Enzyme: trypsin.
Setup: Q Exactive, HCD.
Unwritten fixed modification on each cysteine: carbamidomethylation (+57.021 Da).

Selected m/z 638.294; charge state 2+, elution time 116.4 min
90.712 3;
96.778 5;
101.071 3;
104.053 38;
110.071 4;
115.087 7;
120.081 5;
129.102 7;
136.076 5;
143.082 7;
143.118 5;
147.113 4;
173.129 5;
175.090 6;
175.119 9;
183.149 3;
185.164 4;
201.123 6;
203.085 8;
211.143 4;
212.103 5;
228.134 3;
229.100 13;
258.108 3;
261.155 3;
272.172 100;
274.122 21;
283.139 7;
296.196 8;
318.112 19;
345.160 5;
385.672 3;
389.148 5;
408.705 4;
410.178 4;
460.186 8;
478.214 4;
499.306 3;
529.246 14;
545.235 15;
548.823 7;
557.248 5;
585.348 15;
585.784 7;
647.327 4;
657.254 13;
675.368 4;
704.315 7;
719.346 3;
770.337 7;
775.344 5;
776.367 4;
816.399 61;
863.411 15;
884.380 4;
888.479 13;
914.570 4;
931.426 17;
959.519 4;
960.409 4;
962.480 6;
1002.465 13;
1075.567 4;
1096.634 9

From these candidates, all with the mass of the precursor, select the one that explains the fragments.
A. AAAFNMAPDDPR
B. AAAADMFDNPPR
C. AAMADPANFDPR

Selected: C, AAMADPANFDPR. Counting the matched b and y ions gives 3 for A, 3 for B and 11 for C.

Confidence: 0.99
Annotation: 175.12: y1+; 272.17: y2+; 719.35: y6+; 816.40: y7+; 408.71: y7++; 931.43: y8+; 1002.47: y9+; 143.08: b2+; 274.12: b3+; 345.16: b4+; 460.19: b5+; 115.09: a2+; 175.09: internal AM-CO; 203.09: internal AM; 283.14: internal PAN; 318.11: internal MAD; 389.15: internal AMAD; 545.24: internal PANFD; 104.05: immonium M; 120.08: immonium F